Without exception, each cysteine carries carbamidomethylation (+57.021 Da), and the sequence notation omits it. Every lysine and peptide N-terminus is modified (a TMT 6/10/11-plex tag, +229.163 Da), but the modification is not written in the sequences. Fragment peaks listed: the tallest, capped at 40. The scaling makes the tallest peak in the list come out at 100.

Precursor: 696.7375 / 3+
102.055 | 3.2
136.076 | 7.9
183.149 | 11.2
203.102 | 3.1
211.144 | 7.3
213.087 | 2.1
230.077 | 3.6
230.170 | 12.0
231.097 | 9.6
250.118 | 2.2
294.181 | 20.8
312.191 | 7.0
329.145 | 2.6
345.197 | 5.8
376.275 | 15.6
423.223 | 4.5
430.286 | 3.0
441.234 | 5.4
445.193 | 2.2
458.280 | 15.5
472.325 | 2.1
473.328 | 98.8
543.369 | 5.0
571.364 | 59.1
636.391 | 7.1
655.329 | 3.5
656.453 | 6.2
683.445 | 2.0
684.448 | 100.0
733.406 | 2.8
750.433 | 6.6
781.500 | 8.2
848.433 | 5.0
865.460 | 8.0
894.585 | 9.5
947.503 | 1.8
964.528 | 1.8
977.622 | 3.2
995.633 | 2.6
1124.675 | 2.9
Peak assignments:
  376.275 y_1+ +K
  473.328 y_2+ +P
  636.391 y_3+ +Y
  750.433 y_4+ +N
  865.460 y_5+ +D
  964.528 y_6+ +V
  345.197 b_1+ +D
  458.280 b_2+ +L
  571.364 b_3+ +L
  684.448 b_4+ +I
  781.500 b_5+ +P
  894.585 b_6+ +I
  995.633 b_7+ +T
  1124.675 b_8+ +E
  733.406 y_4-NH3+
  848.433 y_5-NH3+
  947.503 y_6-NH3+
  977.622 b_7-H2O+
  430.286 a_2+
  543.369 a_3+
  656.453 a_4+
  183.149 int. IP-CO
  203.102 int. TE-CO
  211.144 int. IP
  213.087 int. TE-H2O
  230.077 int. DN
  231.097 int. TE
  294.181 int. PIT-H2O
  312.191 int. PIT
  329.145 int. VDN
  441.234 int. PITE
  445.193 int. TEVD
  655.329 int. PITEVD
  102.055 imm. E
  136.076 imm. Y
  230.170 intact tag
Call: DLLIPITEVDNYPK
Estimated confidence: 0.99
Molecular formula: C91[13C]8H160N18[15N]2O28
Theoretical neutral mass: 2087.1920 Da
Precursor error: -0.6 ppm
Matched intensity: 98%
Backbone bonds with an ion: 13 of 13
Protein match: Ribonuclease J 2 (rnj2, Q99UJ7)
Position in protein: 280-293
Organism: Staphylococcus aureus
Precursor neutral mass: 2087.191 Da

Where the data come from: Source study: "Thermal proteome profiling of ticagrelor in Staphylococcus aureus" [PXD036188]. In terms of species, the sample is from Staphylococcus aureus. The sample: tmt mix: ticagrelor doses and temperatures (2D thermal proteome profiling). The sample was digested using trypsin. Analysis was carried out on Q Exactive.